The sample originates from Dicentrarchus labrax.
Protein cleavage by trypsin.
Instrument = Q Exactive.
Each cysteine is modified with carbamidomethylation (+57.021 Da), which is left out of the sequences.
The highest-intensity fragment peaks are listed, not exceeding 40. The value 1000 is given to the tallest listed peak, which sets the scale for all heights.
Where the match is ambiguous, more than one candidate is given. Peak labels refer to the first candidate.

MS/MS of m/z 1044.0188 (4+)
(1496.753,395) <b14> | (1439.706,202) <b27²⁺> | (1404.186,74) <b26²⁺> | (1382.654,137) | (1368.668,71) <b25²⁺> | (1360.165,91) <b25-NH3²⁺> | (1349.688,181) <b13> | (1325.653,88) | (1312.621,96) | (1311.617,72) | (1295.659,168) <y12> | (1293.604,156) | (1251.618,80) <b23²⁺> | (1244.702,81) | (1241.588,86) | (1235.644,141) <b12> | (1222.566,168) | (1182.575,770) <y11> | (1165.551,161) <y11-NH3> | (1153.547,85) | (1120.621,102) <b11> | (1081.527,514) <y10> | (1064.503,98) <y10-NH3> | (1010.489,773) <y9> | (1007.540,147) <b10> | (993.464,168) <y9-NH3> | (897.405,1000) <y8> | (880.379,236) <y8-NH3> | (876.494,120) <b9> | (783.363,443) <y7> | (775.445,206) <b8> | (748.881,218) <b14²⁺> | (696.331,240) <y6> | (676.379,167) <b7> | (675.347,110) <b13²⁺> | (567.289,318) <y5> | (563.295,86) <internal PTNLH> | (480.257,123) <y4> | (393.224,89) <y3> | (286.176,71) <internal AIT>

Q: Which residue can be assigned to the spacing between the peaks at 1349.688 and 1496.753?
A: Taking the difference yields 147.065, in agreement with phenylalanine (F), residue mass 147.068.

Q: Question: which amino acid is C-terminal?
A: R = arginine.

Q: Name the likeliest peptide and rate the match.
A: {"AALPSHVVTMLDNFPTNLHPMSQFSAAITALNSESSFAR": 0.99}

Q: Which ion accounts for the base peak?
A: For m/z 897.405, the assignment is y8: the last 8 residues (NSESSFAR), charge 1+.